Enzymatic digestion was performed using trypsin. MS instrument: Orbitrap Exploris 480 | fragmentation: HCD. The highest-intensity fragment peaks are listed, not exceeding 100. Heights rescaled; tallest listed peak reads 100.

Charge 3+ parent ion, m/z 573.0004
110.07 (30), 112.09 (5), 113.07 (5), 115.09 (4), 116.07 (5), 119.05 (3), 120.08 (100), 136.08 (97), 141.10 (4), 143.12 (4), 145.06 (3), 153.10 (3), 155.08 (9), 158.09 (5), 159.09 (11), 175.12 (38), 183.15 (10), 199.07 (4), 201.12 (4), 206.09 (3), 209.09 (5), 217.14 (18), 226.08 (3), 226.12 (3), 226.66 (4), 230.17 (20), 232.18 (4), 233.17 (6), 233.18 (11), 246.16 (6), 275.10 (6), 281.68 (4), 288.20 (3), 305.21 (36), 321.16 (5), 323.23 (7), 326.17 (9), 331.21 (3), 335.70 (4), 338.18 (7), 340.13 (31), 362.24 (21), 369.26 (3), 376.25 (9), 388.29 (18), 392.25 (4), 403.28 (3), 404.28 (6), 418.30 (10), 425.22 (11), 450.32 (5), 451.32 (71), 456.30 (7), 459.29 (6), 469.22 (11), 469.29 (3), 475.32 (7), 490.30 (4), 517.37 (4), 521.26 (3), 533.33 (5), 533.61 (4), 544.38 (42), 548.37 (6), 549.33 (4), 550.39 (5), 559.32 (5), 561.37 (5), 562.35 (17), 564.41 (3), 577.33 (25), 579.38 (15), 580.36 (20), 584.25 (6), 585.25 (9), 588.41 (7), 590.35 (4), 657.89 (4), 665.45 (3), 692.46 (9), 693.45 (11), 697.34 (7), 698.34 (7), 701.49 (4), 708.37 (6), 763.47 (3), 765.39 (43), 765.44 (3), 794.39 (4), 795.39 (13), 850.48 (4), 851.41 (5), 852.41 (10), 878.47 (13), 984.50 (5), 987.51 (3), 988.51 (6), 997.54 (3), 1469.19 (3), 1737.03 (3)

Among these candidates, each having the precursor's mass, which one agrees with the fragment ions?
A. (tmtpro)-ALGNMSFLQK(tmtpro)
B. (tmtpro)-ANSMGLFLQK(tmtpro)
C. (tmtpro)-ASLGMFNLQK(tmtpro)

Chosen: B ((tmtpro)-ANSMGLFLQK(tmtpro)).

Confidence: high
Assigned peaks: imm. F at 120.08; y1+ at 451.32; b5+ at 765.39; intact tag at 305.21; b3+ at 577.33; y2-NH3+ at 562.35; y2+ at 579.38; b6+ at 878.47; b1+ at 376.25; y3+ at 692.46; b4+ at 708.37; y2-H2O+ at 561.37; b3-H2O+ at 559.32; a3+ at 549.33; a6+ at 850.48; y2-NH3++ at 281.68; b2+ at 490.30